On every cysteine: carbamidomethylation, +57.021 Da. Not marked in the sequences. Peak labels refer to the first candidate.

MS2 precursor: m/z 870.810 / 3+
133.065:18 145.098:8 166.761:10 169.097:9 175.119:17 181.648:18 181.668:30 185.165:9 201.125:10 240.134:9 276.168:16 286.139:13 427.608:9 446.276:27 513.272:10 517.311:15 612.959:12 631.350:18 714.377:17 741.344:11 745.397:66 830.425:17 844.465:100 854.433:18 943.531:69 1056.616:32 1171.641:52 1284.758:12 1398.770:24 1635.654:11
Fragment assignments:
- 175.119: y1
- 276.168: y2
- 446.276: y4
- 517.311: y5
- 631.350: y6
- 745.397: y7
- 844.465: y8
- 943.531: y9
- 1056.616: y10
- 1171.641: y11
- 1398.770: y14
- 714.377: b7
- 854.433: b9-H2O
- 145.098: a2
- 286.139: int GLD
Possible identities:
1. ATADELLASAVGLGGLDIVVNNAGITR - 90%
Modified residues: none | Formula: C112H192N32O39 | Cleavages seen: 12 of 26 | From protein: Hydroxyacyl-CoA dehydrogenase ChsB1 (chsB1, O53547) | Species: Mycobacterium tuberculosis | Residues the ladder does not order: A1-L7, A8-L13, G14-L16, G24-I25

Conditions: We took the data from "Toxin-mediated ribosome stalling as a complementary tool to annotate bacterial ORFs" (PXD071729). Sample species: Mycobacterium tuberculosis H37Rv. Digestion enzyme: trypsin. MS instrument: Orbitrap Eclipse.